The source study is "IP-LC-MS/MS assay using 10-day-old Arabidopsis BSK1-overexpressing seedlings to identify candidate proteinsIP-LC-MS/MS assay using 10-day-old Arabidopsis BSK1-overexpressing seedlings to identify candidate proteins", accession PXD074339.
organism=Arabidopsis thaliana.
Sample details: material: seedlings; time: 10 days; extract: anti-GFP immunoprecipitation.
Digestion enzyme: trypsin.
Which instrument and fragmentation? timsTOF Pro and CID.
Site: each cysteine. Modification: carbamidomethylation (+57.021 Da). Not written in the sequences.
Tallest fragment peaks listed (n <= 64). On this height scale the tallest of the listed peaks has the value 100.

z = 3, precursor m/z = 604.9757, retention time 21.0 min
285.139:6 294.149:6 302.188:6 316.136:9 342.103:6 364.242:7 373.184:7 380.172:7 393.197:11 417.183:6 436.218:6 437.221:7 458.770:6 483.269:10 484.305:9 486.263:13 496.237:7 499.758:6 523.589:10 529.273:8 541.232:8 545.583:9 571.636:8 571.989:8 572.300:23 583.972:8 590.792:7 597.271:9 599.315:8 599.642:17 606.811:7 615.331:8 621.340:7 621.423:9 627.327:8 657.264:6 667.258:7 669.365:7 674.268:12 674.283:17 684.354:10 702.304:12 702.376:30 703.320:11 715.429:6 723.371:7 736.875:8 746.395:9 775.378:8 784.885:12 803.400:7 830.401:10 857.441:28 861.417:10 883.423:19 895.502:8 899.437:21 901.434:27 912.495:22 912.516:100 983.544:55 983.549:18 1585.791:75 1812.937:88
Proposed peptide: VKDDDEKAPLSMTHVK
Certainty: 0.90
Formula: C77H129N21O27S
Matched intensity: 47%
Cleavages seen: 8 of 15
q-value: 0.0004
Neutral mass: 1811.905 Da
Residues whose order the peaks leave open: D3-E6, M12-K16
Explained peaks: 615.331 -> y5, 702.376 -> y6, 912.495 -> y8, 983.544 -> y9, 1585.791 -> y14, 857.441 -> y15^2, 702.304 -> b6, 830.401 -> b7, 901.434 -> b8, 499.758 -> b9^2, 684.354 -> y6-H2O, 483.269 -> y9-H2O^2, 669.365 -> y12-H2O^2, 784.885 -> y14-NH3^2, 883.423 -> b8-H2O, 590.792 -> b11-H2O^2, 775.378 -> b14-H2O^2, 599.315 -> prec-NH3^3, 1812.937 -> prec